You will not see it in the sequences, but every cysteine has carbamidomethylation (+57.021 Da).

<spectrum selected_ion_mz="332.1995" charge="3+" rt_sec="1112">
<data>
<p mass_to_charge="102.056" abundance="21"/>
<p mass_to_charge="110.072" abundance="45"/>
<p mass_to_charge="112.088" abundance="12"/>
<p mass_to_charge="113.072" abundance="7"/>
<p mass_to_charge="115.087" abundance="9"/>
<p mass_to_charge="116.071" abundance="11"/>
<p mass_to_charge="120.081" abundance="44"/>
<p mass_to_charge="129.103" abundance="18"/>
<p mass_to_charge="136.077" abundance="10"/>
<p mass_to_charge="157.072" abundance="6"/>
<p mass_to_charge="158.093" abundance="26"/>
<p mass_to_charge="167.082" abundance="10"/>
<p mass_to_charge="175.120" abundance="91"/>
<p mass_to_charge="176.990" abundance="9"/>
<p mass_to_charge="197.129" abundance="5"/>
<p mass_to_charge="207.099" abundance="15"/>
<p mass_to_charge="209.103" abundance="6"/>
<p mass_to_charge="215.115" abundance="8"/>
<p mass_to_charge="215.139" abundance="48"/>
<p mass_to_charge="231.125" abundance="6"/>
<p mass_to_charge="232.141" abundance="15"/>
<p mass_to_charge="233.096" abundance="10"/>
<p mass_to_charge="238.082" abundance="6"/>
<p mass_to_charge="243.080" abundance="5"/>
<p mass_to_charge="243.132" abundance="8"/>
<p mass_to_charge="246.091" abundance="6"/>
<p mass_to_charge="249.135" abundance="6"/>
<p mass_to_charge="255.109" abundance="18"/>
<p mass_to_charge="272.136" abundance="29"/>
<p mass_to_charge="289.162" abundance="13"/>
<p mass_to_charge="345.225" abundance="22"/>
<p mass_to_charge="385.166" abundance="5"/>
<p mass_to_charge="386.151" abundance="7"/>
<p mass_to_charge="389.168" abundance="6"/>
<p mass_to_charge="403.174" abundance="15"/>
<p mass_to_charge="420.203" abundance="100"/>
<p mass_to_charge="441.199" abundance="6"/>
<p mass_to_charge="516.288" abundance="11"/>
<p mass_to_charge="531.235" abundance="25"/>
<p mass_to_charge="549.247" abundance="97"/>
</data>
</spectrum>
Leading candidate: KHAAEILGR
Conf.: highly likely
Close rivals: -
Modifications: none
Molecular formula: C43H75N15O12
Explained intensity: 30%
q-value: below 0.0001
Neutral mass: 993.577 Da
Order not fixed by the main ion series: K1-I6
Ion assignments: y_1 175.12, immonium H 110.07, y_1-NH3 158.09, y_3 345.23, immonium E 102.06, y_2 232.14, immonium R-NH3 112.09, y_2-NH3 215.12, b_2-NH3 249.14

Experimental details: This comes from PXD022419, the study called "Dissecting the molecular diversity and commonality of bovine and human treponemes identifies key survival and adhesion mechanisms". Sample details: material: cell pellet. Peptides were generated by digestion with trypsin. Spectra from Q Exactive.